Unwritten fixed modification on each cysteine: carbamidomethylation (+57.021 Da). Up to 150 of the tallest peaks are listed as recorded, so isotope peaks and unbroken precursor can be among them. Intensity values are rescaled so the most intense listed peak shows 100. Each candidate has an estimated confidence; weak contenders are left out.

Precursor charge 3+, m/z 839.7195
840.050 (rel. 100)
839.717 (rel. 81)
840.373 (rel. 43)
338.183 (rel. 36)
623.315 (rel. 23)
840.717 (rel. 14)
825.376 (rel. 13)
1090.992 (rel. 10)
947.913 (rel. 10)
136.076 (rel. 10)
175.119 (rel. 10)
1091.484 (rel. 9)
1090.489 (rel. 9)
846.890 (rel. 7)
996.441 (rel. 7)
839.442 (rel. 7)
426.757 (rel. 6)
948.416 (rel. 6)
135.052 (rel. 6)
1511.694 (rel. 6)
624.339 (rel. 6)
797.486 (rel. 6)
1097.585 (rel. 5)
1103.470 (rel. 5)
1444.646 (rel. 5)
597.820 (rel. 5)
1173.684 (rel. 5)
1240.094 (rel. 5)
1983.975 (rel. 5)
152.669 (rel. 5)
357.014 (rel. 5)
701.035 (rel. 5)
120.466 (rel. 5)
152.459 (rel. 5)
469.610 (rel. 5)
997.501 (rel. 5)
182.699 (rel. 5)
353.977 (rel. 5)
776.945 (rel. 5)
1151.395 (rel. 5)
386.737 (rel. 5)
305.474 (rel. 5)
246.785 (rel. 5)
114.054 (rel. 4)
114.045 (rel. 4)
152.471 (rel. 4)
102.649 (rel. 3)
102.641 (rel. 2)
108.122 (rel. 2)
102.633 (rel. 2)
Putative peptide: (+27.99)-YIYNREEYVRYDSDVGEYR 0.30; anything else 0.70
Peak identities:
| m/z | ion |
|---|---|
| 136.076 | Imm-Y |
| 175.119 | y1 |
| 338.183 | y2 |
| 623.315 | y5 |
| 825.376 | y7 |
| 839.717 | precursor+++ |
| 840.050 | precursor+++ iso1 |
| 846.890 | b12++ |
| 947.913 | b14++ |
| 948.416 | b14++ iso1 |
| 996.441 | b7 |
| 1090.489 | b17++ |
| 1090.992 | b17++ iso1 |
| 1103.470 | y9 |

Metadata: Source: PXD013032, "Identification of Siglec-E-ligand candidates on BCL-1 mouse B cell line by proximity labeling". The sample comes from Mus musculus. The study sought protein ligands of the glycan-binding receptor Siglec-E on the mouse B cell line BCL-1, which carries disialic acid. Cells were proximity-labelled with biotin-tyramide using a Siglec-E-Fc fusion plus peroxidase-conjugated anti-FLAG, with TREM1-Fc as a negative control bait. Biotinylated proteins were captured, separated by SDS-PAGE and cut into five gel areas. Fc blocking, bait-peroxidase complex binding, biotin-tyramide/H2O2 labelling, RIPA lysis, streptavidin bead capture, SDS-PAGE with silver staining, 5 gel areas excised, in-gel trypsin digestion, LC-MS/MS on Orbitrap Fusion. The sample: strain: BCL-1; material: B cell line cells; treatment: Siglec-E-Fc bait; extract: streptavidin-enriched biotinylated proteins; fraction: gel area 5. Enzyme: trypsin. Measured on Orbitrap Fusion (HCD).